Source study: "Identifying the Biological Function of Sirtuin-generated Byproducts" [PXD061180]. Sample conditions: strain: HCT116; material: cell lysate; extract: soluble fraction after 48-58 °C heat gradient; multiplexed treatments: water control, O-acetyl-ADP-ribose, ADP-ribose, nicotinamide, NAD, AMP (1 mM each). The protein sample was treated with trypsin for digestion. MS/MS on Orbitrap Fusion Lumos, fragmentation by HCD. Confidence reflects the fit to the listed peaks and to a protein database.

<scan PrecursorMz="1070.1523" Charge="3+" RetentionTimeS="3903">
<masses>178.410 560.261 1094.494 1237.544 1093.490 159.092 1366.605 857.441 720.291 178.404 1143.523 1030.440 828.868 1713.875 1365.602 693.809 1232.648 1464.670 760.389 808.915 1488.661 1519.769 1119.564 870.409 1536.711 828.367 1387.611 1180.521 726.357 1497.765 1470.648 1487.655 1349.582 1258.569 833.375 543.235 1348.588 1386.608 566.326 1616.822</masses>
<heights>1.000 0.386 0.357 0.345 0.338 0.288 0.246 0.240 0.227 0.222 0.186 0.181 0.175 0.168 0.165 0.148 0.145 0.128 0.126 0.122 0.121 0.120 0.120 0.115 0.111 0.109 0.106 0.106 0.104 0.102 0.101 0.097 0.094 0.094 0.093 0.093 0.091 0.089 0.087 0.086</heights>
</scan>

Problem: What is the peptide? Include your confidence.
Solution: (+304.21)-NFC(+57.02)GSC(+57.02)LNETWAVQGSPYLC(+57.02)PQC(+57.02)R
Certainty: very high
Other candidates: none found

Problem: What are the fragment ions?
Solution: 159.092 [imm. W], 543.235 [y4-NH3], 560.261 [y4], 566.326 [b2], 720.291 [y5], 726.357 [b3], 828.367 [y21^3], 833.375 [y6], 870.409 [b5], 1030.440 [b6], 1093.490 [y8], 1094.494 [y8 M+1], 1143.523 [b7], 1180.521 [y9], 1237.544 [y10], 1348.588 [y11-NH3], 1349.582 [y11-NH3 M+1], 1365.602 [y11], 1366.605 [y11 M+1], 1386.608 [b9], 1387.611 [b9 M+1], 1464.670 [y12], 1487.655 [b10], 1488.661 [b10 M+1]